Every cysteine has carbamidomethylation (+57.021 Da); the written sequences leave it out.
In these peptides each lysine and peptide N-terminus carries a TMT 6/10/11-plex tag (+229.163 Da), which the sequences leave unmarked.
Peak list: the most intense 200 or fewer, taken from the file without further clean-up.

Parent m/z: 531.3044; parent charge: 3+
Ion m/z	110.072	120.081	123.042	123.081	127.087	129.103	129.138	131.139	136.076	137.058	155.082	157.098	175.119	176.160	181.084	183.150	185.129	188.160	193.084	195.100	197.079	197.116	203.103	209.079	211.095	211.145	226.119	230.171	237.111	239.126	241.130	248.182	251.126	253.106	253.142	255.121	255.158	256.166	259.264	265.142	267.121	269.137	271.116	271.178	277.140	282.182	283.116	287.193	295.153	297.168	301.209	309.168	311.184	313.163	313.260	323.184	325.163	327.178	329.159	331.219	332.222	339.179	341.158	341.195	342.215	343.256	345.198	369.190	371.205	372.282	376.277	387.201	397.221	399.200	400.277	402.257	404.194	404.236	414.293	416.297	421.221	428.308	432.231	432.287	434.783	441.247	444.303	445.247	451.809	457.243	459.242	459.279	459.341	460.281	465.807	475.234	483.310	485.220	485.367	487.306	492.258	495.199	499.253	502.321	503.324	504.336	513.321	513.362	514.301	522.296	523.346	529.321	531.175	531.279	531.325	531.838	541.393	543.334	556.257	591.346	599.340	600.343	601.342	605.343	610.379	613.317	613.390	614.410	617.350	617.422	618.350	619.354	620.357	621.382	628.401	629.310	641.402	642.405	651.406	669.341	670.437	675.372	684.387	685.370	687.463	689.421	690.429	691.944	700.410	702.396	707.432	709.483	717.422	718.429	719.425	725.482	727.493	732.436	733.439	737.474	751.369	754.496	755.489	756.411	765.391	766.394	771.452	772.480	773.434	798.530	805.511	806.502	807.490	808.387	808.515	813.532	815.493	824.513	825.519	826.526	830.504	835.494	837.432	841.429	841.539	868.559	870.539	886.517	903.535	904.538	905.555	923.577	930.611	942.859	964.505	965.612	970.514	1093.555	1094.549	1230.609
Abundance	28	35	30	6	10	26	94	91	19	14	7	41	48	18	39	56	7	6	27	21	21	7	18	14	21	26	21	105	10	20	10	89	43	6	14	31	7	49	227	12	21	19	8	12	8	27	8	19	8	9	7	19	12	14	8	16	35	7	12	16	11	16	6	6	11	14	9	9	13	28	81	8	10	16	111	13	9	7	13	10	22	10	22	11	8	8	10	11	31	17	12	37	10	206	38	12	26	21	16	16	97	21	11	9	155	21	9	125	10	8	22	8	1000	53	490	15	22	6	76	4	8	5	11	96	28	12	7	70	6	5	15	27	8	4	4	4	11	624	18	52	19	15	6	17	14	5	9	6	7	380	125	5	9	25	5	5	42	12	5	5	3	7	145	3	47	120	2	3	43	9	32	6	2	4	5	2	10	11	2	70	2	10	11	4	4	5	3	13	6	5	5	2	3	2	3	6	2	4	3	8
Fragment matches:
642.41 b4
702.40 y6-CH4SO
755.49 b5
513.36 b3
766.39 y6
400.28 b2
230.17 cleaved tag
492.26 y4-CH4SO
605.34 y5-CH4SO
129.14 reporter ion
131.14 reporter ion
556.26 y4
614.41 a4
826.53 b6
669.34 y5
175.12 y1
773.43 y7-CH4SO
727.49 a5
372.28 a2
282.18 int IAP
421.22 y3-CH4SO
485.22 y3
287.19 b1
136.08 Imm-Y
485.37 a3
886.52 y8-CH4SO
445.25 int PLAY
837.43 y7
798.53 a6
808.52 b6-H2O
737.47 b5-H2O
923.58 b7
Hits:
#1 GIIEIAPLAYM[+15.9949]R | 90%
Modifications: oxidation on M11
Monoisotopic mass: 1590.9006 Da
Mass error: -5.8 ppm
From protein: PhoH-like protein (phoH, P46343)
Position in protein: 214-225
Organism: Bacillus subtilis

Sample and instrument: The analysed material came from Bacillus subtilis PY79. Sample conditions: strain: PY79; material: mature spores; extract: high pH reversed-phase peptide fraction; fraction: 6. The peptides result from digestion with trypsin. What were the spectra measured on? Orbitrap Fusion.